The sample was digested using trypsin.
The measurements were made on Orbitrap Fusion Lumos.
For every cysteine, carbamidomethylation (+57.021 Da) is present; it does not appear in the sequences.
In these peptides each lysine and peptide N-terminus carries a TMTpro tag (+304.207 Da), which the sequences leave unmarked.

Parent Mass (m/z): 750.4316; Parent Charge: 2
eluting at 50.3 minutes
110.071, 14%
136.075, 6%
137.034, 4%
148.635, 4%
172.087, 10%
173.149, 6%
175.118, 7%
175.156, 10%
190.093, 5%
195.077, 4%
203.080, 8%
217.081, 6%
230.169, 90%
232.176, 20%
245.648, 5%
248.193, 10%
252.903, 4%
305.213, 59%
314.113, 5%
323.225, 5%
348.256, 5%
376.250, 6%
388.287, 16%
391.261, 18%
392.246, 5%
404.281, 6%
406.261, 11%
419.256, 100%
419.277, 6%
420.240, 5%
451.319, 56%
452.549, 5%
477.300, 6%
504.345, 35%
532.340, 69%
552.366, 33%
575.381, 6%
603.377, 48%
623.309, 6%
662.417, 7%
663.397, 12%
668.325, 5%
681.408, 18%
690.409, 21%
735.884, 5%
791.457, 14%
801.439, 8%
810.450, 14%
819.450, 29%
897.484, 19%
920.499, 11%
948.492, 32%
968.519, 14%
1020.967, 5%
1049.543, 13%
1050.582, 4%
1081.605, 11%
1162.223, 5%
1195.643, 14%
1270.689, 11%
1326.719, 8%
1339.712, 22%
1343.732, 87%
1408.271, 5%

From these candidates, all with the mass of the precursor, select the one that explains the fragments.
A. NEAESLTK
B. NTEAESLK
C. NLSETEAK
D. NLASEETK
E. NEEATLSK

Candidate D, NLASEETK. Series b and y, matched ions: 6 for A, 4 for B, 6 for C, 14 for D and 4 for E.

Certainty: 99%
What each peak is: internal SE = 217.08; tag ion = 305.21; a(1) = 391.26; b(1) = 419.26; y(1) = 451.32; a(2) = 504.35; b(2) = 532.34; y(2) = 552.37; a(3) = 575.38; b(3) = 603.38; a(4) = 662.42; y(3)-H2O = 663.40; y(3) = 681.41; b(4) = 690.41; a(5) = 791.46; b(5)-H2O = 801.44; y(4) = 810.45; b(5) = 819.45; y(5) = 897.48; a(6) = 920.50; b(6) = 948.49; y(6) = 968.52; b(7) = 1049.54; y(7) = 1081.61